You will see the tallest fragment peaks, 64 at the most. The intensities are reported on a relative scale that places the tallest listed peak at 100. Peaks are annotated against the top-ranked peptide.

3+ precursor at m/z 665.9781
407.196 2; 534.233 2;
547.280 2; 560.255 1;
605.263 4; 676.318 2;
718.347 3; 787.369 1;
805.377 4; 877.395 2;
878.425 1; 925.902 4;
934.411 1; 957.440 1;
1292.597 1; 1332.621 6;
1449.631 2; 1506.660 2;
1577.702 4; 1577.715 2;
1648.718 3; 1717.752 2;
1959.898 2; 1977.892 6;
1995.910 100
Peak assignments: y8++ 407.196, b4 534.233, y6 547.280, b5 605.263, y7 676.318, b6 718.347, b7-H2O 787.369, b7 805.377, y10 957.440, b13 1449.631, b14 1506.660, b15 1577.702, y16 1577.715, b16 1648.718, b17-H2O 1717.752, precursor 1995.910
Likeliest peptide: RFDDALSAYGSHEGAASNK
ID confidence: very strong
Alternative assignments: -
PTMs: none
Precursor mass error: +2.1 ppm
Matched intensity: 85%
Cleavages seen: 12 of 18
From protein: von Willebrand factor type A (Amuc_1777, B2UMN9)
Position in protein: 498-516
Precursor neutral mass: 1994.912 Da
Order not shown by the fragments: R1-D3, A8-Y9, G10-S11, S17-K19

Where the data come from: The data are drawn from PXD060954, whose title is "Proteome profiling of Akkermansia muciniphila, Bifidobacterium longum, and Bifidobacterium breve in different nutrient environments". The biological material was derived from Akkermansia muciniphila ATCC BAA-835. The sample: strain: ATCC BAA-835; treatment: monoculture; medium: BHI base medium; material: cell pellet; time: 24 h. The digestion used trypsin. Instrument used: timsTOF Pro.